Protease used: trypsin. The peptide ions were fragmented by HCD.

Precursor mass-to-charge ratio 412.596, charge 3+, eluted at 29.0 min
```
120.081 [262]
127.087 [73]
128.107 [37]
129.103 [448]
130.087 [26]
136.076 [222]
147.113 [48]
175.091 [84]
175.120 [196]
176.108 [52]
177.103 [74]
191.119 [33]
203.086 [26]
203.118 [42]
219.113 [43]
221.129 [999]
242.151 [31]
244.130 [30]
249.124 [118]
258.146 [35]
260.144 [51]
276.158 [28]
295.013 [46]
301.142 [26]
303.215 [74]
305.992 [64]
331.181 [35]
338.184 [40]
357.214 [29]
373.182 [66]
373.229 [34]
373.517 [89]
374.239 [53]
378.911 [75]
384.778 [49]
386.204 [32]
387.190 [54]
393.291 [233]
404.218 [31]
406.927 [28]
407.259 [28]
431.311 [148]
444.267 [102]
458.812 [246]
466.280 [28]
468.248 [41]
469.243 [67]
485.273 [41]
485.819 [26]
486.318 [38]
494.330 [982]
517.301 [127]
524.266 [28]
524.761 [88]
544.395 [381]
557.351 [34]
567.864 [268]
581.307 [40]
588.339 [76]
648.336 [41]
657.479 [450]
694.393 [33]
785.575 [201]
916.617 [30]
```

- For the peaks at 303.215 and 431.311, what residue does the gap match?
  The gap equals 128.096 and corresponds to lysine (K), which has a residue mass of 128.095.

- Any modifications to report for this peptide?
  None.

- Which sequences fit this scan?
  TFAMKILKKR [confident, 99%]

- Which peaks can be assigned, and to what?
  m/z 120.08: immonium F
m/z 175.09: internal-AM-CO
m/z 175.12: y1
m/z 191.12: internal-FA-CO
m/z 203.09: internal-AM
m/z 219.11: internal-FA
m/z 221.13: a2
m/z 249.12: b2
m/z 260.14: internal-MK
m/z 303.22: y2
m/z 331.18: internal-AMK
m/z 338.18: b6-NH3++
m/z 373.23: internal-MKI
m/z 378.91: y9+++
m/z 384.78: y6-NH3++
m/z 393.29: y6++
m/z 431.31: y3
m/z 444.27: internal-AMKI
m/z 458.81: y7++
m/z 485.82: y8-NH3++
m/z 494.33: y8++
m/z 544.40: y4
m/z 567.86: y9++
m/z 657.48: y5
m/z 785.58: y6
m/z 916.62: y7